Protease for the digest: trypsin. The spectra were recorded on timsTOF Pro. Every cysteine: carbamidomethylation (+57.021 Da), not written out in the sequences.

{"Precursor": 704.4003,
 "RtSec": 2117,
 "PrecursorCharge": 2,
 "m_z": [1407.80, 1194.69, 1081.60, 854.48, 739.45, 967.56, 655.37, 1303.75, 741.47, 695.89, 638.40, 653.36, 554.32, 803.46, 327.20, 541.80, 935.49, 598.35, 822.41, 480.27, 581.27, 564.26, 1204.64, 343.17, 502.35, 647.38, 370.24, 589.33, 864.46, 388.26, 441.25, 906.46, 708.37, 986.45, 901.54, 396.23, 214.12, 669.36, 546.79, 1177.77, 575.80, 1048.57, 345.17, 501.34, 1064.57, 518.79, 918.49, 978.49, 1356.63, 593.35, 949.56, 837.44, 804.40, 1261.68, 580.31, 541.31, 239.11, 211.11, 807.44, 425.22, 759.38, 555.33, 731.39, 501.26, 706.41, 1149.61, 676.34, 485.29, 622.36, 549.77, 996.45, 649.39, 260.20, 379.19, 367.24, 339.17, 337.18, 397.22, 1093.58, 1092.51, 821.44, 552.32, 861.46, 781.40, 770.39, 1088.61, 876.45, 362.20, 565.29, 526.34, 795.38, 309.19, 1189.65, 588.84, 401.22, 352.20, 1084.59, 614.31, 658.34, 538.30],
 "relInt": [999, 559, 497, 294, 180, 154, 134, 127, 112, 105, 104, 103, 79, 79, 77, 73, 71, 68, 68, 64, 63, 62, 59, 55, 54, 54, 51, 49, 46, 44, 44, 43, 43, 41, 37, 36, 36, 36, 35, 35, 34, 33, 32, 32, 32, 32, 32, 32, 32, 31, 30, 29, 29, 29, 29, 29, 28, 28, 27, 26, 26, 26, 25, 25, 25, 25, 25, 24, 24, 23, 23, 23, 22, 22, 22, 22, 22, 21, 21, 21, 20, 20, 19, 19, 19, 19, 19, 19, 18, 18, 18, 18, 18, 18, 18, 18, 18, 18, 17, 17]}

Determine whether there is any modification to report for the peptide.
No, none.

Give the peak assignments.
ion	m/z
y(2)	260.20
y(3)	388.26
y(4)	501.34
y(5)	638.40
y(6)	739.45
y(7)	854.48
y(8)	967.56
y(9)	1081.60
y(9)++	541.31
y(10)	1194.69
y(11)++	647.38
b(2)	214.12
b(3)	327.20
b(4)	441.25
b(6)	669.36
b(7)	770.39
b(11)	1261.68
y(7)-NH3	837.44
y(8)-H2O	949.56
y(9)-NH3	1064.57
y(10)-H2O++	588.84
y(10)-NH3++	589.33
b(3)-H2O	309.19
precursor-NH3++	695.89
precursor	1407.80

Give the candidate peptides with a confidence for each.
NVINLDTHIQIK (very high, 99%)

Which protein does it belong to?
Nucleoid-associated protein (SAMN05444388_102499, A0A1M5JEX9), residues 305 to 316 (not unique: other genes encoding it, 1).